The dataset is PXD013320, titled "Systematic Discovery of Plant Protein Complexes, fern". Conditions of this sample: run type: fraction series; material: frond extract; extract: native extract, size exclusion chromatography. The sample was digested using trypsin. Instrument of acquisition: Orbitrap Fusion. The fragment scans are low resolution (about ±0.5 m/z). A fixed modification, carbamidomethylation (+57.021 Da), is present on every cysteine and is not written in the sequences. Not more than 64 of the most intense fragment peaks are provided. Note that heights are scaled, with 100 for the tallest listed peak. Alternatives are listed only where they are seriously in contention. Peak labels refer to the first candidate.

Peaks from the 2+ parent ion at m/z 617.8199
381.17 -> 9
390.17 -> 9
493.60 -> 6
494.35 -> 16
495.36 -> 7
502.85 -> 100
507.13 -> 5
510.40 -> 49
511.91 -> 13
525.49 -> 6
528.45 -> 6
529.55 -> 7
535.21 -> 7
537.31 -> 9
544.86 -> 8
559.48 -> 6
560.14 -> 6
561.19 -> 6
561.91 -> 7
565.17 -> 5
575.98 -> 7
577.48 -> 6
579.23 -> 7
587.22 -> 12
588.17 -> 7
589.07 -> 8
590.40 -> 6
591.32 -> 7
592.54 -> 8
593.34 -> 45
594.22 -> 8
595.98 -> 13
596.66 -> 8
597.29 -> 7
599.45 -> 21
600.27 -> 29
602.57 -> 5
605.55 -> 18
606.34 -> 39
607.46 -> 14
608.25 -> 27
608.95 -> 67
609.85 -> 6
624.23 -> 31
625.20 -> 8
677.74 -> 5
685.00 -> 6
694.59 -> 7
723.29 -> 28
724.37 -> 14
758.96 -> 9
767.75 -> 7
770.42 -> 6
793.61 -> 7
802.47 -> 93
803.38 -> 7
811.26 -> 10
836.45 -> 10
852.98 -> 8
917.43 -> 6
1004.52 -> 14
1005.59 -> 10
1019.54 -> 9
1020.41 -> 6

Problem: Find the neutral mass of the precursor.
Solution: Take the m/z, subtract 1.00728, multiply what remains by 2, and you get 1233.625 Da.

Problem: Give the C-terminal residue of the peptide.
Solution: Lysine (K)

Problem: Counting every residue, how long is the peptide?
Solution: The peptide has 11 residues.

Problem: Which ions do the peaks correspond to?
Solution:
y3: 390.17
y4: 537.31
y5: 624.23
y6: 723.29
y7: 836.45
y9: 1004.52
y9 2+: 502.85
b4-H2O: 381.17
b6-H2O: 593.34
precursor-H2O 2+: 608.95
b6-H2O isotope: 594.22
y5 isotope: 625.20
y6 isotope: 724.37
y9 isotope: 1005.59

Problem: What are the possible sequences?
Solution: ETPALVSFNEK
Reliability: confident
Not ruled out: none

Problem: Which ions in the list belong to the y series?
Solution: y3, y4, y5, y6, y7 and y9.

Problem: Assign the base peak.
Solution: For m/z 502.85, the assignment is y9 2+: the last 9 residues (PALVSFNEK), charge 2+.

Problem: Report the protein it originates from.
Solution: Heat shock 70 kDa protein 14 (KP509_02G028700, A0A8T2V7T7), residues 34 to 44.